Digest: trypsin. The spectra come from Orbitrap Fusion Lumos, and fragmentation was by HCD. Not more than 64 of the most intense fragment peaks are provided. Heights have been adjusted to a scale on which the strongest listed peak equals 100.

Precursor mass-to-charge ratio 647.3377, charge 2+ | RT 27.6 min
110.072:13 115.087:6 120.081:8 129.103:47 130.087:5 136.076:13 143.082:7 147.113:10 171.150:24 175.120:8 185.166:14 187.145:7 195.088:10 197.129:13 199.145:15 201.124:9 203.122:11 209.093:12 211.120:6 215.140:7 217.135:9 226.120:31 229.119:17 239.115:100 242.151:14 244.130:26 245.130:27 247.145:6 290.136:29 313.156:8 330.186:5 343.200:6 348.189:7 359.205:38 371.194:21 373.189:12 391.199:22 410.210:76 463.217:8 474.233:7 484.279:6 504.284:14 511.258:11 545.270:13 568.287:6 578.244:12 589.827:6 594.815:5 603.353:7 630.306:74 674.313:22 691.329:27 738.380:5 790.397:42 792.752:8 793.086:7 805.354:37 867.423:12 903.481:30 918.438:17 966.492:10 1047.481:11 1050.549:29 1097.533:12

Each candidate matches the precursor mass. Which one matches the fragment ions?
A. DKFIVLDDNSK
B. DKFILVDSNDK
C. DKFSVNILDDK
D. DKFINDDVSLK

Option A. Ion matches (b and y): 13 for A, 10 for B, 7 for C and 9 for D.

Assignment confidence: very high
Fragment annotation:
m/z 147.113: y1
m/z 348.189: y3
m/z 463.217: y4
m/z 578.244: y5
m/z 691.329: y6
m/z 790.397: y7
m/z 903.481: y8
m/z 1050.549: y9
m/z 589.827: y10++
m/z 244.130: b2
m/z 391.199: b3
m/z 504.284: b4
m/z 603.353: b5
m/z 129.103: y1-H2O
m/z 130.087: y1-NH3
m/z 226.120: b2-H2O
m/z 373.189: b3-H2O
m/z 120.081: imm(F)